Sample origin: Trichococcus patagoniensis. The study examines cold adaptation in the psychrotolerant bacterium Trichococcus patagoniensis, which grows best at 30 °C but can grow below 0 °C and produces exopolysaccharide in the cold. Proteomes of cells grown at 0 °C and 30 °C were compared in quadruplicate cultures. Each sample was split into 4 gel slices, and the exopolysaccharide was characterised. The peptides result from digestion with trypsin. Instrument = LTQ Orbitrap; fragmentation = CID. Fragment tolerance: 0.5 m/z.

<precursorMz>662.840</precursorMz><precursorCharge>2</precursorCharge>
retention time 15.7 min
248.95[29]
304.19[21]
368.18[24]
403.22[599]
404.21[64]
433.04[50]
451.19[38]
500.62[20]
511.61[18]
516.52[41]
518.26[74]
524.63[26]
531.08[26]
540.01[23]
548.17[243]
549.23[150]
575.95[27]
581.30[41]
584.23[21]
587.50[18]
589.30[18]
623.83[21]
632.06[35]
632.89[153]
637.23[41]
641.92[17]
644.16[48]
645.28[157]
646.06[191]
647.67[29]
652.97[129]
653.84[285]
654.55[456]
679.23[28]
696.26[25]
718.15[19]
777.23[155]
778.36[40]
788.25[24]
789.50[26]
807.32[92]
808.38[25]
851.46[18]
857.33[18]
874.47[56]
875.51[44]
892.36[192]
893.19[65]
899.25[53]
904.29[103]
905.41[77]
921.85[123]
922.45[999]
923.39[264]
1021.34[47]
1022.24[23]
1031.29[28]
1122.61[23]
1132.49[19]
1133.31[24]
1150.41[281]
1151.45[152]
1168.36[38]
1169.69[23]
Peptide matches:
1) YLRDMKDVER (99%)
Calculated mass: 1323.6605 Da
Share of listed intensity explained: 74%
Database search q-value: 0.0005
From protein: Aldehyde-alcohol dehydrogenase (C8U37_1337, A0A2T5I843)
Protein positions: 479-488
Order not shown by the fragments: none
Peak identities:
- a2, 248.95
- y2, 304.19
- y3, 403.22
- y3 iso1, 404.21
- b3, 433.04
- y4, 518.26
- y8²⁺, 524.63
- b4-NH3, 531.08
- b4, 548.17
- y9²⁺, 581.30
- y5, 646.06
- precursor-H2O²⁺, 653.84
- precursor-NH3²⁺, 654.55
- b5, 679.23
- y6, 777.23
- y6 iso1, 778.36
- b6, 807.32
- b6 iso1, 808.38
- y7, 892.36
- y7 iso1, 893.19
- b7-H2O, 904.29
- b7, 922.45
- b7 iso1, 923.39
- b8, 1021.34
- b8 iso1, 1022.24
- b9-H2O, 1132.49
- b9-NH3, 1133.31
- b9, 1150.41
- b9 iso1, 1151.45